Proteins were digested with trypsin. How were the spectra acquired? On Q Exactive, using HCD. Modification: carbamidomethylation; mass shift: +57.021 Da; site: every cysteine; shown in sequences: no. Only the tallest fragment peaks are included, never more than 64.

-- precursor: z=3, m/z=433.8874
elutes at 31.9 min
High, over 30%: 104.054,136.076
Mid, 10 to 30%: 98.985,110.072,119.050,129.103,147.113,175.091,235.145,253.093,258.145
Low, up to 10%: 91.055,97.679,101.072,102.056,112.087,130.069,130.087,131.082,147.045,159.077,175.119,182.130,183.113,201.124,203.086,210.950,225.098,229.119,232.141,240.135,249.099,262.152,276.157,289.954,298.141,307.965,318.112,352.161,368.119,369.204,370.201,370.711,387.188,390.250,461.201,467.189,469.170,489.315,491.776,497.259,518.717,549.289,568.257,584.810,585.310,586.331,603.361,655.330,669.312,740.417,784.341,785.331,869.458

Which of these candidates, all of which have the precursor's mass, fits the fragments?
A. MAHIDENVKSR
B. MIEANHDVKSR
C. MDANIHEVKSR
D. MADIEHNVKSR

MADIEHNVKSR, labeled D. Matches among the b and y ions: 9 for A, 5 for B, 7 for C and 13 for D.

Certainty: very high, 99%
Peak labels: [(102.056, "immonium E"), (104.054, "immonium M"), (110.072, "immonium H"), (112.087, "immonium R-NH3"), (175.091, "a2"), (175.119, "y1"), (203.086, "b2"), (262.152, "y2"), (318.112, "b3"), (370.711, "y6 2+"), (390.250, "y3"), (489.315, "y4"), (491.776, "y8 2+"), (549.289, "y9 2+"), (584.810, "y10 2+"), (585.310, "y10 2+ isotope"), (586.331, "y5-NH3"), (603.361, "y5"), (740.417, "y6"), (869.458, "y7")]